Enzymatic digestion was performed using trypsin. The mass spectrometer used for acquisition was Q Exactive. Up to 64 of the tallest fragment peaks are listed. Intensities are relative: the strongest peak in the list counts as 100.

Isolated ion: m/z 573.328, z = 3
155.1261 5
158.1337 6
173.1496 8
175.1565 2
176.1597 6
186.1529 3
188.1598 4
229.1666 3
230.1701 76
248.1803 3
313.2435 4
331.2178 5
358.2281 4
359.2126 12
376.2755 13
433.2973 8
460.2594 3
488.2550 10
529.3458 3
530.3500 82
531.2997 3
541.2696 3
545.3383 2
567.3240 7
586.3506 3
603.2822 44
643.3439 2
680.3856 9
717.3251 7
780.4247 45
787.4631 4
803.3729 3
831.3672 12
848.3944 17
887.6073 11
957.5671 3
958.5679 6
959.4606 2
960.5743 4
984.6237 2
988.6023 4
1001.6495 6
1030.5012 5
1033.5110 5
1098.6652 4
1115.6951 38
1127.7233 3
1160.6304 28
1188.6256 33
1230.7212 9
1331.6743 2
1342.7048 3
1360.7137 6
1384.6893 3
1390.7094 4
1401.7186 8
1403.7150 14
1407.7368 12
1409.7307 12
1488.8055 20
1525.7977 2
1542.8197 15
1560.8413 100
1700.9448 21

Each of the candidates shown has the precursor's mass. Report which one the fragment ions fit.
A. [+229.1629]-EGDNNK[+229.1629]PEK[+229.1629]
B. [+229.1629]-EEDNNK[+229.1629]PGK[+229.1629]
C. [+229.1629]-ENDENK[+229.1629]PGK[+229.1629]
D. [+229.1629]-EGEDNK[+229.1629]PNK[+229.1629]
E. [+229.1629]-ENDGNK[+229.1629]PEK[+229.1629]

Candidate B. Totals of matched b and y ions: 4 for A, 16 for B, 12 for C, 4 for D and 4 for E.

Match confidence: high
Fragment assignments:
530.3500 → y3
230.1701 → intact tag
603.2822 → b3
1115.6951 → y6
1188.6256 → b6
1160.6304 → a6
376.2755 → y1
359.2126 → b1
831.3672 → b5
887.6073 → y4
488.2550 → b2
680.3856 → y8^2
1230.7212 → y7
433.2973 → y2
567.3240 → prec-H2O^3
717.3251 → b4
1001.6495 → y5
331.2178 → a1
1098.6652 → y6-NH3
586.3506 → internal NNK[+229.1629]
803.3729 → a5
460.2594 → a2
1342.7048 → b8
643.3439 → b7^2
984.6237 → y5-NH3